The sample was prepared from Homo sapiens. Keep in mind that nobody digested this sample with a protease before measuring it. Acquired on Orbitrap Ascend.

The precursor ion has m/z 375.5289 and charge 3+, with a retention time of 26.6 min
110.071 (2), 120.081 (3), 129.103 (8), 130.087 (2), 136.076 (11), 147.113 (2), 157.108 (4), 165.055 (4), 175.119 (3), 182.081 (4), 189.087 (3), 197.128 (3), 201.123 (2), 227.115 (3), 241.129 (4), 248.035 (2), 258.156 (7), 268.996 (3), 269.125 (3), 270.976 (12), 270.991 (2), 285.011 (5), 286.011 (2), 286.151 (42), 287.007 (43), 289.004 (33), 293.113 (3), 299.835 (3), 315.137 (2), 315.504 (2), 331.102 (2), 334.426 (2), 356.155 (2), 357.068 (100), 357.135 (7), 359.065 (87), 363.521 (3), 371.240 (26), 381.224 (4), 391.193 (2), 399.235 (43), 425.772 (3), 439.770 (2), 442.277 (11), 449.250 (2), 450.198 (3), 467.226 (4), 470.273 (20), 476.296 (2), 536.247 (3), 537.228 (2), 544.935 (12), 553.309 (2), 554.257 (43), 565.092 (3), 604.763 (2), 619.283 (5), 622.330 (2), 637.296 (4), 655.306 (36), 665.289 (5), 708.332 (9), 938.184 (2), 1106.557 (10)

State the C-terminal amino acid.
Tyrosine, Y.

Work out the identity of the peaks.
{"Imm-Y": 136.076, "y1": 182.081, "a2": 258.156, "b2-NH3": 269.125, "b2": 286.151, "y2-H2O": 293.113, "a3": 371.240, "b3-H2O": 381.224, "b3": 399.235, "a4": 442.277, "y3-NH3": 450.198, "y3": 467.226, "b4": 470.273, "y4-H2O": 536.247, "y4-NH3": 537.228, "b5-H2O": 553.309, "y4": 554.257, "y5-H2O": 637.296, "y5": 655.306, "y6-H2O": 708.332}

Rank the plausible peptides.
RELATSREY - secure, 99%

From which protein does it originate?
3-phosphoinositide-dependent protein kinase 1 (PDPK1, O15530), residues 100 to 108; it is shared, with other genes numbering 1.

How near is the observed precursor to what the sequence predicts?
Calc. m/z 375.5280, error +2.4 ppm.

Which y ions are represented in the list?
y1, y3, y4 and y5.

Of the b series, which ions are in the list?
b2, b3 and b4.